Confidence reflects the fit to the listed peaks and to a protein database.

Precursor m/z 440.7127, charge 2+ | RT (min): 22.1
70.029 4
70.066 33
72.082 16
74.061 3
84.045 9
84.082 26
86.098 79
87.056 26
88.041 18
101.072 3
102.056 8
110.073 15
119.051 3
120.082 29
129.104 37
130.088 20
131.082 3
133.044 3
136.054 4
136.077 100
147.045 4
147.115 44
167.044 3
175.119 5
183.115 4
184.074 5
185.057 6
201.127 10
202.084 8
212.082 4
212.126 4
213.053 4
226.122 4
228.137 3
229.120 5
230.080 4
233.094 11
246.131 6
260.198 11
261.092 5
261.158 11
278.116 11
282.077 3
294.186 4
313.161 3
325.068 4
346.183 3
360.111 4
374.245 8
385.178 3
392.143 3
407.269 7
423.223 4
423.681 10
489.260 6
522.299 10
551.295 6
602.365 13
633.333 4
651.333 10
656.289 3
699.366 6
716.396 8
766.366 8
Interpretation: GGDEVEFK
Probability correct: 0.99
Other candidates: none close
Modified residues: none | Formula: C38H57N9O15 | Theoretical neutral mass: 879.3974 Da | Mass error: +15.2 ppm | Matched intensity: 38% | Bond coverage: 6 of 7 | Source protein: Beta-hexosaminidase subunit beta (HEXB, P07686) | Residues: 352-359 | Species: Homo sapiens | Neutral mass: 879.411 Da | Peptide ends: one end was not made by the enzyme
Fragment ions: 147.115 y(1), 129.104 y(1)-H2O, 120.082 imm(F), 87.056 a(2), 84.082 imm(K-NH3), 130.088 y(1)-NH3, 88.041 imm(D), 72.082 imm(V), 522.299 y(4), 651.333 y(5), 84.045 imm(E-H2O), 202.084 a(3), 766.366 y(6), 102.056 imm(E), 633.333 y(5)-H2O, 294.186 y(2), 230.080 b(3), 423.223 y(3)

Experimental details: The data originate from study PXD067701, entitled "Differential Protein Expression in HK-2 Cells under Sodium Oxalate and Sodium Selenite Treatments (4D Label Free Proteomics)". Material from Homo sapiens was analysed. Sample conditions: strain: HK-2; material: cells; treatment: sodium oxalate. Cleavage enzyme: trypsin. How were the spectra acquired? On Q Exactive, using HCD.